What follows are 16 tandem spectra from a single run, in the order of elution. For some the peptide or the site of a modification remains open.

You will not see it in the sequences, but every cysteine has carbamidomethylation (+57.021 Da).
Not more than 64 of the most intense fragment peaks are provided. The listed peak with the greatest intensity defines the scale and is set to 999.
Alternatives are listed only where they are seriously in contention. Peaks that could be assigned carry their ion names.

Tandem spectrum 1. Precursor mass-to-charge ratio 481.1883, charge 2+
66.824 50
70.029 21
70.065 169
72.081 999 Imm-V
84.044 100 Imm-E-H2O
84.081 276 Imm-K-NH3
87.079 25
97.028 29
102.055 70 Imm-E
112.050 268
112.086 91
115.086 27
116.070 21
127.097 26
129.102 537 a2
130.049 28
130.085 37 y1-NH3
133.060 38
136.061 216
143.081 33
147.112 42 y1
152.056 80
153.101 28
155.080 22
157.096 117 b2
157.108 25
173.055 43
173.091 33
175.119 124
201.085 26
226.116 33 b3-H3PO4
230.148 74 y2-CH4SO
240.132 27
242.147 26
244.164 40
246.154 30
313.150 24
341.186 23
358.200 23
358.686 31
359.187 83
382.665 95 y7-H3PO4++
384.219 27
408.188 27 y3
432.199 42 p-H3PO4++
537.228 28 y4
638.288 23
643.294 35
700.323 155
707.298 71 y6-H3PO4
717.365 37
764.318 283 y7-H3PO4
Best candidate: VGS[Phospho]TENM[Oxidation]K
ID confidence: 0.95
Molecular formula: C34H61N10O18PS
Precursor error: -0.3 ppm
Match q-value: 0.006
Protein match: Microtubule-associated protein 4 (Map4, Q5M7W5)

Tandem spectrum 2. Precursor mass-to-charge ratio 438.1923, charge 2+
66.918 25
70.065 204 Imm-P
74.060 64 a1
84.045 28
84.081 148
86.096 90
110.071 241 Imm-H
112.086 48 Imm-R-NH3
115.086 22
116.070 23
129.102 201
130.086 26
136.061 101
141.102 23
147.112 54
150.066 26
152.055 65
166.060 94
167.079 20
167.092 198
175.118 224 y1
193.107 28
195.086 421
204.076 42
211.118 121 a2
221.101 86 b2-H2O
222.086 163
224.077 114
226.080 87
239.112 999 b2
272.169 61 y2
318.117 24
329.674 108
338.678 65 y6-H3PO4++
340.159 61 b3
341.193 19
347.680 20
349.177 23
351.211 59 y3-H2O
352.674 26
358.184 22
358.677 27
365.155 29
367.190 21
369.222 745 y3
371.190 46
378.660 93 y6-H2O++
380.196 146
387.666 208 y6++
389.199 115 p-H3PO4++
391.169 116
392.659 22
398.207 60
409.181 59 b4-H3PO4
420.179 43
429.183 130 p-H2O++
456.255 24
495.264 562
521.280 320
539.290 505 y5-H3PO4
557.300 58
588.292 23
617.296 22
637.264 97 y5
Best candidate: THTS[Phospho]PPR
ID confidence: 0.90
Other possibilities: THT[Phospho]SPPR (0.10)
Molecular formula: C33H55N12O14P
Precursor error: +0.2 ppm

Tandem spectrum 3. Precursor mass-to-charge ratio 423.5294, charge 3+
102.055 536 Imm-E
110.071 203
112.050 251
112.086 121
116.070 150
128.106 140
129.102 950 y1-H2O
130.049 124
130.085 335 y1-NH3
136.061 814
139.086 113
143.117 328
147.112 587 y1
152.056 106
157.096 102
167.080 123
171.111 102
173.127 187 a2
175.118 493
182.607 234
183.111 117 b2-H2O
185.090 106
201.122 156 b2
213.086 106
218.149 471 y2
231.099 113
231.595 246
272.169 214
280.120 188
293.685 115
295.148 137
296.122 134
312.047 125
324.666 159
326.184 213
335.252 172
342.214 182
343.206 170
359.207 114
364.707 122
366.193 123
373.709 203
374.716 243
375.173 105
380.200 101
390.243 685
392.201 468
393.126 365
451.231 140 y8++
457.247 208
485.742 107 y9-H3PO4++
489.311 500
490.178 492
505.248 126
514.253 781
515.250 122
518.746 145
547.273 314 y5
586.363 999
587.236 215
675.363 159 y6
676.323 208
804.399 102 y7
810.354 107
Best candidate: VTS[Phospho]PEKAEEAK
ID confidence: 0.98
Molecular formula: C50H86N13O23P
Precursor error: -2.6 ppm
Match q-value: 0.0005

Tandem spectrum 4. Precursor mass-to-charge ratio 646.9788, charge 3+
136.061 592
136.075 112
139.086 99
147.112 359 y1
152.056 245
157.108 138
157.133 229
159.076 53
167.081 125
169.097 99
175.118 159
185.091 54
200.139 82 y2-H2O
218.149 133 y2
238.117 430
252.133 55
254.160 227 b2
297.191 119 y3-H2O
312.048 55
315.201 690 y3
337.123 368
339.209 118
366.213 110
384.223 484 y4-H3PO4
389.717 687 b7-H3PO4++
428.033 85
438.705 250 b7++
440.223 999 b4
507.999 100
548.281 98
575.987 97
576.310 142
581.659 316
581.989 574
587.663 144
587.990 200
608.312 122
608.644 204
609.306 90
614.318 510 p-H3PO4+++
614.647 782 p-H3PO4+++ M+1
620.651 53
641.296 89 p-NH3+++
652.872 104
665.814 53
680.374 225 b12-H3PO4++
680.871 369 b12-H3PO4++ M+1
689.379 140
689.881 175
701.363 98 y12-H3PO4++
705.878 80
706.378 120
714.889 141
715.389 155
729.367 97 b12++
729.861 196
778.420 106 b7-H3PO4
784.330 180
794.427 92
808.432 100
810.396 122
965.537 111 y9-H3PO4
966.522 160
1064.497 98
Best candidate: RPADIRS[Phospho]PEQVKS[Phospho]PAK
ID confidence: 0.90
Molecular formula: C76H133N25O30P2
Precursor error: +1.0 ppm
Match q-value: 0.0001
Protein match: Neurofilament heavy polypeptide (Nefh, P16884)

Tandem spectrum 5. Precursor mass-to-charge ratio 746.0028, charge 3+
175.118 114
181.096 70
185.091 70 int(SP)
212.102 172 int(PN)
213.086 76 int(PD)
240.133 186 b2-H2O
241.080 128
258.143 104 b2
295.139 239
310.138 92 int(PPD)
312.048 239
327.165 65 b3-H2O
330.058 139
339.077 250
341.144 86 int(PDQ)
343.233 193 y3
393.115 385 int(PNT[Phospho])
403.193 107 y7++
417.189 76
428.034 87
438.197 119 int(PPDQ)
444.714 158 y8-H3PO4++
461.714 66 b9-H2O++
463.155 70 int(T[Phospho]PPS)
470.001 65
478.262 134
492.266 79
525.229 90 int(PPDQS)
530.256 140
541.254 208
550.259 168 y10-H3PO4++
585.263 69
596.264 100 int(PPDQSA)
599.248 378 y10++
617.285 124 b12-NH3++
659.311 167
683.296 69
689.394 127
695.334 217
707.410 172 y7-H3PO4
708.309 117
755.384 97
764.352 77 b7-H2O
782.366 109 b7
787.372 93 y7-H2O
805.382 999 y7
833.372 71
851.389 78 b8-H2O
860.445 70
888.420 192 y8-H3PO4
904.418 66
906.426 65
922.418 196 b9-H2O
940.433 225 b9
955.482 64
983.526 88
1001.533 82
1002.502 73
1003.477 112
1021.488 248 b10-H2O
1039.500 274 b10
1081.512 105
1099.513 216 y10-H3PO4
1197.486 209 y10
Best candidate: EKSPPDQSAVPNT[Phospho]PPST[Phospho]PVK
ID confidence: 0.50
Other possibilities: EKSPPDQSAVPNT[Phospho]PPS[Phospho]TPVK (0.40)
Protein match: Alpha-adducin (Add1, Q63028)

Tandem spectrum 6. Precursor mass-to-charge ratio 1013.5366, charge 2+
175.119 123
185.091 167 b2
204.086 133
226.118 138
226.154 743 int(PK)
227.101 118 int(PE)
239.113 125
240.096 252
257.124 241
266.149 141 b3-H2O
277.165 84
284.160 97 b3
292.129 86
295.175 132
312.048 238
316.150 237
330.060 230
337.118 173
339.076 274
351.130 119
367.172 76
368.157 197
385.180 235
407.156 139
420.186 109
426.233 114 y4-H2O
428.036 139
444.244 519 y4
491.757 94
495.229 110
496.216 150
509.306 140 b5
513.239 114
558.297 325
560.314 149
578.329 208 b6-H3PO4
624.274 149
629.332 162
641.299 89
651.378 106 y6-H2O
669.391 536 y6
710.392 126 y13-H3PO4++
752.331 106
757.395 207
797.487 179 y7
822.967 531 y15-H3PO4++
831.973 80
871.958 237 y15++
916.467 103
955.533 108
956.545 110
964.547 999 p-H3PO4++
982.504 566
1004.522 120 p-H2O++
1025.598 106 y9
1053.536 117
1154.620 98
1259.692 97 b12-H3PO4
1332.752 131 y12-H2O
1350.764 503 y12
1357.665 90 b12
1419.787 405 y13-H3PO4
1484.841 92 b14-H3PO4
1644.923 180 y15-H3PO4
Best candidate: SPVPKS[Phospho]PVEEVKPKPEAK
ID confidence: 0.99
Molecular formula: C88H149N22O30P
Precursor error: +1.9 ppm
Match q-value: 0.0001
Protein match: Neurofilament medium polypeptide (Nefm, P12839)

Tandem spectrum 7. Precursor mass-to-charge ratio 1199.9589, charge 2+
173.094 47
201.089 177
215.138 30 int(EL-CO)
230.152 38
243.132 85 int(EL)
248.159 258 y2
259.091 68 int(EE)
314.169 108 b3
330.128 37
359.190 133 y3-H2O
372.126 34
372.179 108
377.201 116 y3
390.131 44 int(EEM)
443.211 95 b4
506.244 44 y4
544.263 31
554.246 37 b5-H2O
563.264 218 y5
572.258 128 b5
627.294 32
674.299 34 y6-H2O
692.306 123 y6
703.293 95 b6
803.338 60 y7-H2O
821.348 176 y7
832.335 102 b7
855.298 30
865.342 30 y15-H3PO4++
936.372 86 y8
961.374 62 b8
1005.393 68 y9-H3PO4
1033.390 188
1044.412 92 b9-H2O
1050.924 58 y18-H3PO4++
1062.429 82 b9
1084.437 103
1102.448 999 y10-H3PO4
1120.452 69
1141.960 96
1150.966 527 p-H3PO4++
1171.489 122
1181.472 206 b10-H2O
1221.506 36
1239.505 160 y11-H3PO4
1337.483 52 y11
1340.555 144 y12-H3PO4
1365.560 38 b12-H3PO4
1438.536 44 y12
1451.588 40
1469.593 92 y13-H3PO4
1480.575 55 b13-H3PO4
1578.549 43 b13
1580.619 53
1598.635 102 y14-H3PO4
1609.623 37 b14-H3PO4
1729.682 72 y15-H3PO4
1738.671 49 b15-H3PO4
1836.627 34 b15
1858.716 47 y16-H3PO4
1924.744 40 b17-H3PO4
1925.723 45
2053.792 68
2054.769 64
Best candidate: AELEEMEETHPS[Phospho]DEEGEETK
ID confidence: 0.99
Molecular formula: C93H144N23O47PS
Precursor error: -0.4 ppm

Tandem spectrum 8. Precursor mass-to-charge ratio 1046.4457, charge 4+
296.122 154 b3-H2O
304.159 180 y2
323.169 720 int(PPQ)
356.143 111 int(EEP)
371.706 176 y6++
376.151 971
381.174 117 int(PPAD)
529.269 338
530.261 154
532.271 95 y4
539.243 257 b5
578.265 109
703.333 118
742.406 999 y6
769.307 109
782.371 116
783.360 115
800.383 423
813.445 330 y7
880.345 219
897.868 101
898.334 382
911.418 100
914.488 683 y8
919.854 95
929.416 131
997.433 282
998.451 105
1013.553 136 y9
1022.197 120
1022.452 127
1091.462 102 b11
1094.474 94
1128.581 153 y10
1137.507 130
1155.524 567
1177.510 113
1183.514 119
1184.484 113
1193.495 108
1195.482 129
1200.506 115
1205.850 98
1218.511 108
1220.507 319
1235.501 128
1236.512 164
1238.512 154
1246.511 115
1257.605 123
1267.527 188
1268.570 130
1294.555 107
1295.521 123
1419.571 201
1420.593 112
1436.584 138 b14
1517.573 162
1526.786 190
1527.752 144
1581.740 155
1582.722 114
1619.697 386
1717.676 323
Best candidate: ESPPQPPADDGSEEPGS[Phospho]ETSDAKST[Phospho]PTAEDVTAPLVEER
ID confidence: 0.10
Other possibilities: ESPPQPPADDGSEEPGSETS[Phospho]DAKST[Phospho]PTAEDVTAPLVEER (0.10); ESPPQPPADDGSEEPGSETSDAKS[Phospho]T[Phospho]PTAEDVTAPLVEER (0.10); ESPPQPPADDGSEEPGS[Phospho]ETSDAKS[Phospho]TPTAEDVTAPLVEER (0.10)

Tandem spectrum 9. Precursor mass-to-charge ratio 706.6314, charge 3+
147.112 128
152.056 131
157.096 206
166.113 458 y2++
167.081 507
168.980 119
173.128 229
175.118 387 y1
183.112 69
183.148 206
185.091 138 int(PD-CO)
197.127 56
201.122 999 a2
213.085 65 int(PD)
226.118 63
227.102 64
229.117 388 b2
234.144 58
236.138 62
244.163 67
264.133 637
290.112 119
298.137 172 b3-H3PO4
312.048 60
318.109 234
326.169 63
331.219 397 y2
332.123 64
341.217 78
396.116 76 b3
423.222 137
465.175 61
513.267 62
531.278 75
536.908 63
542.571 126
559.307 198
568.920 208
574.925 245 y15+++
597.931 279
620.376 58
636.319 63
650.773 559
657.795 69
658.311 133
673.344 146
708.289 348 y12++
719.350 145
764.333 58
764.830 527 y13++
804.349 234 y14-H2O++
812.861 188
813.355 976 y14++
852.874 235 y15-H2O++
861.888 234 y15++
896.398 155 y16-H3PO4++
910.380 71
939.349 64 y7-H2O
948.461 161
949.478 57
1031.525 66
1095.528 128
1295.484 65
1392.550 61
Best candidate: DLS[Phospho]PPLNGSTVSCS[Phospho]PDRR
ID confidence: 0.70
Other possibilities: DLS[Phospho]PPLNGSTVS[Phospho]CSPDRR (0.10); DLS[Phospho]PPLNGS[Phospho]TVSCSPDRR (0.05)

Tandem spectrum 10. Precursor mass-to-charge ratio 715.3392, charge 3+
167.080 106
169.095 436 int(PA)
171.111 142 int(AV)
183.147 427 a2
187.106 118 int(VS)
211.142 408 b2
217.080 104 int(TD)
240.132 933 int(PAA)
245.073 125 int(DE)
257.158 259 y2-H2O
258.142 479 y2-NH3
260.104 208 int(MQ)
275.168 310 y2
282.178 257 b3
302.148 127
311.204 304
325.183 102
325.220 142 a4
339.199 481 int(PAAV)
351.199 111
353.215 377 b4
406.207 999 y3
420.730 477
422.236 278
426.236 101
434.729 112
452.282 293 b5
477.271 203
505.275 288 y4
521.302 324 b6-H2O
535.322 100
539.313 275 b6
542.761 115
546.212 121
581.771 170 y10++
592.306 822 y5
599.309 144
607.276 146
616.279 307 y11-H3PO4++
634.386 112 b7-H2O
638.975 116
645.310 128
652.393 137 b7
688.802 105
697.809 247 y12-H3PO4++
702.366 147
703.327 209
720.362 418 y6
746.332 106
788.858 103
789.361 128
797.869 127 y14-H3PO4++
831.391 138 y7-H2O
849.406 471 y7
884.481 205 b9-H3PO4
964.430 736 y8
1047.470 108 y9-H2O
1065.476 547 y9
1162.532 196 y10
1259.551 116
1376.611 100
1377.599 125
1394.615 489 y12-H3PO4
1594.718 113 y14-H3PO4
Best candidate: LPAAVSLYS[Phospho]PTDEQSVMQK
ID confidence: 0.99
Molecular formula: C90H147N22O34PS
Precursor error: +2.3 ppm
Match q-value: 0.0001
Protein match: Protein piccolo (Pclo, Q9JKS6)

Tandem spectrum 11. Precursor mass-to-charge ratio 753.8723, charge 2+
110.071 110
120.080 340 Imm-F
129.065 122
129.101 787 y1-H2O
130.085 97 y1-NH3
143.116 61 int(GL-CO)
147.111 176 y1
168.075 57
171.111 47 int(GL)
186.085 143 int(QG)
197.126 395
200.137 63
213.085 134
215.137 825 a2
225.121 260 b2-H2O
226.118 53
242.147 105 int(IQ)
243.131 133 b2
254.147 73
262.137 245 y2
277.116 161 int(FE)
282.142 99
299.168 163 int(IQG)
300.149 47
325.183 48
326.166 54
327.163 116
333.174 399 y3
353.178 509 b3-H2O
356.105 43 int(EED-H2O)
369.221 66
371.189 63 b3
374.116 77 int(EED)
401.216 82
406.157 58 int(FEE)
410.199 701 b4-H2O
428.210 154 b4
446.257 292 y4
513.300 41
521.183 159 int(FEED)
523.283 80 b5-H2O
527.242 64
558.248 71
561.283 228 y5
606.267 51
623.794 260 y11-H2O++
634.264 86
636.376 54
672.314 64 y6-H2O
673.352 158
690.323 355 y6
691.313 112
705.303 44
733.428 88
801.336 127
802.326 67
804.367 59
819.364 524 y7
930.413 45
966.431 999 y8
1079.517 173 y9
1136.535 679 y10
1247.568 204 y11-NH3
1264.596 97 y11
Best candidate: EIQGLFEEDIADK
ID confidence: 0.99
Molecular formula: C66H103N15O25
Precursor error: +3.4 ppm
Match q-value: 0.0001
Protein match: Microtubule-associated protein 2 (Map2, P15146)

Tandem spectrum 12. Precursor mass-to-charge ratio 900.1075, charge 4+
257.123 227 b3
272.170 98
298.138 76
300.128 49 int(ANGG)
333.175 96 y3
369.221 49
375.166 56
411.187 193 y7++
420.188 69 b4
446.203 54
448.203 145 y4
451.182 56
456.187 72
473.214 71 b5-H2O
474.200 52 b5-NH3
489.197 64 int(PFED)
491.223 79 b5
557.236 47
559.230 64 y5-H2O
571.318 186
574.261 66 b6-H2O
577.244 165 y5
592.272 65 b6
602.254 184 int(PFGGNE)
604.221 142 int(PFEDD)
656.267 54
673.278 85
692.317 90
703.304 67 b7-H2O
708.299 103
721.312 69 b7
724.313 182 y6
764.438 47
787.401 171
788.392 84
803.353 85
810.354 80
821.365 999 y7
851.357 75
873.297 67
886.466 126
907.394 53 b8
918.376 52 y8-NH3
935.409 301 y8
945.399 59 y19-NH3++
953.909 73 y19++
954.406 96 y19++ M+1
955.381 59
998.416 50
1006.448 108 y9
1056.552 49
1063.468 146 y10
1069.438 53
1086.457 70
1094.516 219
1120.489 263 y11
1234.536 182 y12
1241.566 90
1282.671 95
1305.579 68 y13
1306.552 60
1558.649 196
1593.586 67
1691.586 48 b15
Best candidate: GQAYATEWSDDES[Phospho]GNPFGGNEANGGANPFEDDAK
ID confidence: 0.60
Other possibilities: GQAYATEWS[Phospho]DDESGNPFGGNEANGGANPFEDDAK (0.35)
Protein match: Protein kinase C and casein kinase substrate in neurons protein 1 (Pacsin1, Q9Z0W5)

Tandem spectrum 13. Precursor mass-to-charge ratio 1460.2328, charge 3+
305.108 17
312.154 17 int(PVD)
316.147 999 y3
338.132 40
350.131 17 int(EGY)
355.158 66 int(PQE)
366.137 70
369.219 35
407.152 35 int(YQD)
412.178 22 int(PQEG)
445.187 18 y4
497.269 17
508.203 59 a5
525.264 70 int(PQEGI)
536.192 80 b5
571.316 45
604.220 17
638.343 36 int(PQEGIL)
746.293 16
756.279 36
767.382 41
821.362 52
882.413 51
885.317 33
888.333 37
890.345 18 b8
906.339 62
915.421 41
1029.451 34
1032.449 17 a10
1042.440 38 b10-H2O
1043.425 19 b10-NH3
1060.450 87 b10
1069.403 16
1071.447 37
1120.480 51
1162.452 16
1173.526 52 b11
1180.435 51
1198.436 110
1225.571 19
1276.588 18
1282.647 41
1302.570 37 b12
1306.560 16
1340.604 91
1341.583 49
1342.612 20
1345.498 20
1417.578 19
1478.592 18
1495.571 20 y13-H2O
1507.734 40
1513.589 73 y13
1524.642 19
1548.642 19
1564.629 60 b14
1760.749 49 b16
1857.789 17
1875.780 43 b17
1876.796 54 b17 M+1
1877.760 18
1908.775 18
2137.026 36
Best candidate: GEEGYPQEGILEDM[Oxidation]PVDPSS[Phospho]EAYEM[Oxidation]PSEEGYQDYEPEA
ID confidence: 0.30
Other possibilities: GEEGYPQEGILEDM[Oxidation]PVDPS[Phospho]SEAYEM[Oxidation]PSEEGYQDYEPEA (0.30); GEEGYPQEGILEDM[Oxidation]PVDPSSEAY[Phospho]EM[Oxidation]PSEEGYQDYEPEA (0.20); GEEGYPQEGILEDM[Oxidation]PVDPSSEAYEM[Oxidation]PS[Phospho]EEGYQDYEPEA (0.05)
Protein match: Alpha-synuclein (Snca, P37377)

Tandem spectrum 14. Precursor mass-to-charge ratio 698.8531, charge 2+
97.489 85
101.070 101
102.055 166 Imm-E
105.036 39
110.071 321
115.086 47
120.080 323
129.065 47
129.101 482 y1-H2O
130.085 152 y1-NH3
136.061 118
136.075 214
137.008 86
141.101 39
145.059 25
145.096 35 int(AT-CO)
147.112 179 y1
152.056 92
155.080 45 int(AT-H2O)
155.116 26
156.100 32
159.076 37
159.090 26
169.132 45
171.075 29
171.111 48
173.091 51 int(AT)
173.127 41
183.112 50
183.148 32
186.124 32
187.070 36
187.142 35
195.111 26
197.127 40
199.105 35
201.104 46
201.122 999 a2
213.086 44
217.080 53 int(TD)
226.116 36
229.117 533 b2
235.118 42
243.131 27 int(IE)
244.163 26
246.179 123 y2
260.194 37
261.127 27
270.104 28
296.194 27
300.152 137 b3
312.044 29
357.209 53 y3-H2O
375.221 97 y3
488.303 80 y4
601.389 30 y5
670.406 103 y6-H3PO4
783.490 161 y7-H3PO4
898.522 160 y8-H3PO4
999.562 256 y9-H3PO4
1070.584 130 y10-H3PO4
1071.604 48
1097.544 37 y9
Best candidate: DLATDLS[Phospho]LIEVK
ID confidence: 0.99
Molecular formula: C58H102N13O24P
Precursor error: +1.3 ppm

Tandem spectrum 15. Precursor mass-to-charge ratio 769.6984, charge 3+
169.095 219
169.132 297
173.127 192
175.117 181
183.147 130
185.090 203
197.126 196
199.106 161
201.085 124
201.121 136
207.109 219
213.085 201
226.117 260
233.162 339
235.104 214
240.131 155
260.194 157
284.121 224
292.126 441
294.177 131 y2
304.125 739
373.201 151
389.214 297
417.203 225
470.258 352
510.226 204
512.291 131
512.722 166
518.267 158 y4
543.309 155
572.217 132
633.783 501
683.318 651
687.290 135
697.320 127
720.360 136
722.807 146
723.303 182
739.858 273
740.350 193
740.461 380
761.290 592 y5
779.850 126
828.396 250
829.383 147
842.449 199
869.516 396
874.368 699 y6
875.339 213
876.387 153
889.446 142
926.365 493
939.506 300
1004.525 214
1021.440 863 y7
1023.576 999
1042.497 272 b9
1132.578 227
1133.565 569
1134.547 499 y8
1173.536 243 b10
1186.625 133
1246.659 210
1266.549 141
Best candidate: LKTQPTDEEMLFIY[Phospho]SHFK
ID confidence: 0.90
Molecular formula: C103H156N23O33PS
Precursor error: +1.7 ppm
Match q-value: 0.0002
Protein match: Acyl-CoA-binding protein (Dbi, P11030)

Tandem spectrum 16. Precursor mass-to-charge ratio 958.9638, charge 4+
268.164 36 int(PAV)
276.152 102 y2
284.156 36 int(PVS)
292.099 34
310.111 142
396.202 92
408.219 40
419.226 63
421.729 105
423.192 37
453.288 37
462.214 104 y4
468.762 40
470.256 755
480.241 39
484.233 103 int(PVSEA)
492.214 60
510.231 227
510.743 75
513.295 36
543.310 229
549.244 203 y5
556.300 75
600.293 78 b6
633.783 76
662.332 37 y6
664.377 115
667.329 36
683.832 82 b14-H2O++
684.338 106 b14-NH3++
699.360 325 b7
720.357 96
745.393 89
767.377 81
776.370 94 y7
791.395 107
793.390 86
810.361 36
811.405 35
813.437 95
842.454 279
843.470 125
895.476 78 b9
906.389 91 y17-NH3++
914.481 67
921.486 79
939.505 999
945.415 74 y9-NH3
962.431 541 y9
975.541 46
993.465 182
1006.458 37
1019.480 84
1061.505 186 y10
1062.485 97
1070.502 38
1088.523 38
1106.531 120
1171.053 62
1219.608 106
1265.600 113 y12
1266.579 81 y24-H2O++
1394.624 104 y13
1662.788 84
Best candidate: ADKVADVPVSEATTVLGDVHS[Phospho]PAVEGFVGENISGEEK
ID confidence: 0.35
Other possibilities: ADKVADVPVS[Phospho]EATTVLGDVHSPAVEGFVGENISGEEK (0.30); ADKVADVPVSEAT[Phospho]TVLGDVHSPAVEGFVGENISGEEK (0.10); ADKVADVPVSEATT[Phospho]VLGDVHSPAVEGFVGENISGEEK (0.10)
Protein match: Microtubule-associated protein 2 (Map2, P15146)

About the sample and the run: Species in the dataset: Macaca mulatta and Rattus norvegicus. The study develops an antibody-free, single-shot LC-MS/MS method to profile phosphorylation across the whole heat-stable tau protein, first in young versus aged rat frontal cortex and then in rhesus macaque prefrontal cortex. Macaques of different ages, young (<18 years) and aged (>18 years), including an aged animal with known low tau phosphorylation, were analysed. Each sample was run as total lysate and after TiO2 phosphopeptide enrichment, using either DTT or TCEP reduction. Peptides were produced with trypsin as the protease. Spectra were acquired on Q Exactive.